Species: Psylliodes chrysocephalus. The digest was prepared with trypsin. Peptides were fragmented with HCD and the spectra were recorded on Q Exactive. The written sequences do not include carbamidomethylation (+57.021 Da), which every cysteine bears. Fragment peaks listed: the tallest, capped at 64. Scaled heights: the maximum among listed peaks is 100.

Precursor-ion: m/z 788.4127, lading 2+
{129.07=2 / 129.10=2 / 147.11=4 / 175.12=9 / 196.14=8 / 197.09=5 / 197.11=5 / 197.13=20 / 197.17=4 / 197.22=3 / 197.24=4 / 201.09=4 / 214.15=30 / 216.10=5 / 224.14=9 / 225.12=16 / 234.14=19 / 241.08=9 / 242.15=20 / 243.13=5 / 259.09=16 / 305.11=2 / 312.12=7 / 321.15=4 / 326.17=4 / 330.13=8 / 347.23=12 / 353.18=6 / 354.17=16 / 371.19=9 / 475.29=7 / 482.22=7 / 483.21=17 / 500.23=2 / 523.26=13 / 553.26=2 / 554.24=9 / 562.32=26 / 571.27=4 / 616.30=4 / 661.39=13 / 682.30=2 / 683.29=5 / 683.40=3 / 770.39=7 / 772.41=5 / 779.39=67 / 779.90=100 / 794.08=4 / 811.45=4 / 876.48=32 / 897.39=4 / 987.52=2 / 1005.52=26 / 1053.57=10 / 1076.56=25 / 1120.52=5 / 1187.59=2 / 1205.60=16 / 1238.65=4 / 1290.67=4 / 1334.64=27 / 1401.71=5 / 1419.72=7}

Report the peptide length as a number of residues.
Length: 13 residues.

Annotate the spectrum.
175.12 -> y1 +R, 523.26 -> y4 +ANY, 1290.67 -> y11, 1419.72 -> y12 +E, 811.45 -> b7, 1053.57 -> b9 +LE, 1238.65 -> b11 +AN, 1401.71 -> b12 +Y, 321.15 -> y2-NH3, 553.26 -> b5-NH3, 779.90 -> prec-NH3²⁺

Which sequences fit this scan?
RENVALQLEANYR (confident, 99%)
Probably mixed in: QLEEAESQVSQLSK (2+), giving 147.11 -> y1, 234.14 -> y2, 242.15 -> b2, 347.23 -> y3, 371.19 -> b3, 475.29 -> y4, 500.23 -> b4, 562.32 -> y5, 571.27 -> b5, 661.39 -> y6, 876.48 -> y8, 1005.52 -> y9, 1076.56 -> y10, 1205.60 -> y11, 1334.64 -> y12